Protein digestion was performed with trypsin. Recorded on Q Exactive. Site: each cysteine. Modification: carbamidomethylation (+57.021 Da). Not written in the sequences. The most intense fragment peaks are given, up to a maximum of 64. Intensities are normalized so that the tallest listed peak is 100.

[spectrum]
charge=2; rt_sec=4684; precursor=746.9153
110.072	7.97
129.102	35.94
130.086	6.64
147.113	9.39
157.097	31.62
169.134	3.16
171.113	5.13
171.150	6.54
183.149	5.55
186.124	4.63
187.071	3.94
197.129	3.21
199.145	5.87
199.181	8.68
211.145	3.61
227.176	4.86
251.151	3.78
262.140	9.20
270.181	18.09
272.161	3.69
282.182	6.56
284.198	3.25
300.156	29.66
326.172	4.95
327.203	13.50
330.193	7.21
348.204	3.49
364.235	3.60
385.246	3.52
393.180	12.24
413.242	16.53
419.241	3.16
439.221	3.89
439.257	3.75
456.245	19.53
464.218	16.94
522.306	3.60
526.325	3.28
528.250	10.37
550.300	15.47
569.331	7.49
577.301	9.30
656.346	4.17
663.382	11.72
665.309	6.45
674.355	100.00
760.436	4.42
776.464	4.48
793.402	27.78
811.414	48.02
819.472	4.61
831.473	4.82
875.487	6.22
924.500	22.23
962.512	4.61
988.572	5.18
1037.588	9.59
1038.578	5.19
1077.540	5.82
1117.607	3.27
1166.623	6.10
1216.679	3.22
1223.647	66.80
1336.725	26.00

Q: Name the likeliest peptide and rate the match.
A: [Carbamyl]-IIGELIHPIAMDK
Probability: 0.90
Lower-ranked matches: nothing close

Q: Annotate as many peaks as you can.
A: immonium H 110.072, a1 129.102, y1-17 130.086, y1 147.113, b1 157.097, int IG 171.113, int PI-28 183.149, int GE 187.071, int LI-28 199.181, int PI 211.145, int LI 227.176, int IH 251.151, y2 262.140, b2 270.181, int PIA 282.182, int IGE 300.156, b3 327.203, int IHP 348.204, int LIH 364.235, y3 393.180, int IGEL 413.242, int HPIA 419.241, b4 456.245, y4 464.218, int PIAMD 528.250, b5 569.331, y5 577.301, y6-18 656.346, y6 674.355, y7-18 793.402, y7 811.414, b7 819.472, y8 924.500, y9 1037.588, y10 1166.623, y11 1223.647, y12 1336.725

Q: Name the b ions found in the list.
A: b1, b2, b3, b4, b5 and b7.

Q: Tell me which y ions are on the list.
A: y1, y2, y3, y4, y5, y6, y7, y8, y9, y10, y11 and y12.

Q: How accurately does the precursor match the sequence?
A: The deviation from the calculated m/z of 746.9132 is +2.8 ppm.